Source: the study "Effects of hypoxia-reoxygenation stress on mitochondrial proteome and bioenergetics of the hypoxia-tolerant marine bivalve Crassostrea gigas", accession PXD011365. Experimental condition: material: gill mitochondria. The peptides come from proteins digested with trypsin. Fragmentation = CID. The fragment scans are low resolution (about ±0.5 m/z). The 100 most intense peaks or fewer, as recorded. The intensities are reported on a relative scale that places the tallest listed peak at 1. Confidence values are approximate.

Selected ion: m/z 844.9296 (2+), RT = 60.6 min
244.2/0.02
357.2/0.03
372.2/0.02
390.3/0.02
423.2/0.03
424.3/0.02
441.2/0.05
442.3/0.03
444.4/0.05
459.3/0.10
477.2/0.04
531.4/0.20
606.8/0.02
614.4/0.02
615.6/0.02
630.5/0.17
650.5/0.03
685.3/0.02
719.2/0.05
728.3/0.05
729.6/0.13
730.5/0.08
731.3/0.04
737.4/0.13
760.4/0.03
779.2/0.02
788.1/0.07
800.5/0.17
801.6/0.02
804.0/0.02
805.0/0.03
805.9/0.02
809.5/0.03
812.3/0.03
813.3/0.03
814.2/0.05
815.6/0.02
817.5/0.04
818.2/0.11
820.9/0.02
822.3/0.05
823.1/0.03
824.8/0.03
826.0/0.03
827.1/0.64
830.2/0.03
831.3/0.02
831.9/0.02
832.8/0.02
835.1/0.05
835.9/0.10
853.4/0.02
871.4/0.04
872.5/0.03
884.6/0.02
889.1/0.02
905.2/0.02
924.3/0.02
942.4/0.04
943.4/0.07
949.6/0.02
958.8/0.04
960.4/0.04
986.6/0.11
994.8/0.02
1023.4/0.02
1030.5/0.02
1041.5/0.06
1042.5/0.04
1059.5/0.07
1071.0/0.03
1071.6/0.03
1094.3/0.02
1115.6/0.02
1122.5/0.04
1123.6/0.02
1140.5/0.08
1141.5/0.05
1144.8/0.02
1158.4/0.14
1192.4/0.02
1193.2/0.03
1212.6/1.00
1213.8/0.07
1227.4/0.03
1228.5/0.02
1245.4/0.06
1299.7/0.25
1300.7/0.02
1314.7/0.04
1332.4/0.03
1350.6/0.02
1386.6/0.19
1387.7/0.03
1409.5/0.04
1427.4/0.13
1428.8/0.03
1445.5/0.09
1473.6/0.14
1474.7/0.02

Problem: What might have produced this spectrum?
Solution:
* NTSSSPEWAVVSSLPK: near certain, 99%

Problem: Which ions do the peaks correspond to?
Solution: 244.2 is y2, 357.2 is y3, 372.2 is b4-H2O, 459.3 is b5-H2O, 477.2 is b5, 531.4 is y5, 630.5 is y6, 729.6 is y7, 737.4 is y14(2+), 800.5 is y8, 801.6 is y8 13C, 835.9 is parent-H2O(2+), 871.4 is b8-H2O, 942.4 is b9-H2O, 943.4 is b9-NH3, 960.4 is b9, 986.6 is y9, 1041.5 is b10-H2O, 1059.5 is b10, 1140.5 is b11-H2O, 1158.4 is b11, 1212.6 is y11, 1213.8 is y11 13C, 1245.4 is b12, 1299.7 is y12, 1300.7 is y12 13C, 1314.7 is b13-H2O, 1332.4 is b13, 1386.6 is y13, 1387.7 is y13 13C, 1428.8 is b14-NH3, 1445.5 is b14, 1473.6 is y14, 1474.7 is y14 13C

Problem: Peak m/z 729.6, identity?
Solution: m/z 729.6 is labelled y7, which refers to the last 7 residues (VVSSLPK), charge 1+.

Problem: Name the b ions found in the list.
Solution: b5, b9, b10, b11, b12, b13 and b14.

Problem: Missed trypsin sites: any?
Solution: No site was missed.

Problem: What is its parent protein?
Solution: Cytochrome c oxidase subunit 1 (COX1, A0A0G2R554), residues 510 to 525 (other genes whose proteins hold it: 1).